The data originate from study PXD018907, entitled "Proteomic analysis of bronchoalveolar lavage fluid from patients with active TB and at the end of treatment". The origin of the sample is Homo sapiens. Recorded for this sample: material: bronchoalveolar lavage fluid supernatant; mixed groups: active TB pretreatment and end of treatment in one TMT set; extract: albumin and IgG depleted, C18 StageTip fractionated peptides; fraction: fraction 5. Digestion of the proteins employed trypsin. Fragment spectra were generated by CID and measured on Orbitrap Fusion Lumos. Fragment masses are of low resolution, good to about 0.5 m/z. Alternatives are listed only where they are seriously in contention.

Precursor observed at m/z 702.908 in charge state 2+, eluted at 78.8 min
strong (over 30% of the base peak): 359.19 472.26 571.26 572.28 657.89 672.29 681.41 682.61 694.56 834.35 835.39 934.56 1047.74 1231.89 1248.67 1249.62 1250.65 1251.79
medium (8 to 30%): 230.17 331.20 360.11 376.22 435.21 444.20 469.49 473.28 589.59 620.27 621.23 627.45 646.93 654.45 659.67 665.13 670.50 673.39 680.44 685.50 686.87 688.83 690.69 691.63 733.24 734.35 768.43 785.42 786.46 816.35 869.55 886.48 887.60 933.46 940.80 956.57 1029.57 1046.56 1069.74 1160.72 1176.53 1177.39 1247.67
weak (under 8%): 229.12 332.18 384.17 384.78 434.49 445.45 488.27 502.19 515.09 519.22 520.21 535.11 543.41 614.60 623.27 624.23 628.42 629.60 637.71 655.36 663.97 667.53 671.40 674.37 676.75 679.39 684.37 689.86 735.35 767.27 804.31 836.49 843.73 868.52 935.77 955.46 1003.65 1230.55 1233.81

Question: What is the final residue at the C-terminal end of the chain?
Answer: Arginine, R.

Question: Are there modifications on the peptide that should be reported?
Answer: Yes, it bears a TMT 6/10/11-plex tag on the N-terminus and carbamidomethylation on C7.

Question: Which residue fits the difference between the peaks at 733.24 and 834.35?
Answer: Between the peaks lies a gap of 101.11, matching threonine (T), for which the residue mass is 101.05.

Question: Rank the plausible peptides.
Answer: [+229.1629]-ELVTLTC[+57.0215]LAR
ID confidence: 99%

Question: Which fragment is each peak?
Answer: {"y4": 519.22, "y5": 620.27, "y6": 733.24, "y7": 834.35, "y8": 933.46, "b2": 472.26, "b3": 571.26, "b4": 672.29, "b5": 785.42, "b6": 886.48, "b9": 1230.55, "y2-17": 229.12, "y4-17": 502.19, "y9-17": 1029.57, "b4-18": 654.45, "b6-18": 868.52, "a1": 331.20, "a2": 444.20, "a3": 543.41, "y3 or b1": 359.19, "y9 or b7": 1046.56}

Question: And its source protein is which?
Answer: Immunoglobulin alpha-2 heavy chain (P0DOX2), residues 346 to 355; number of other genes with the same peptide: 2.

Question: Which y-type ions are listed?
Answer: y4, y5, y6, y7 and y8.

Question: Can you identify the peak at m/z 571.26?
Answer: m/z 571.26 is labelled b3, which refers to the first 3 residues (ELV), charge 1+.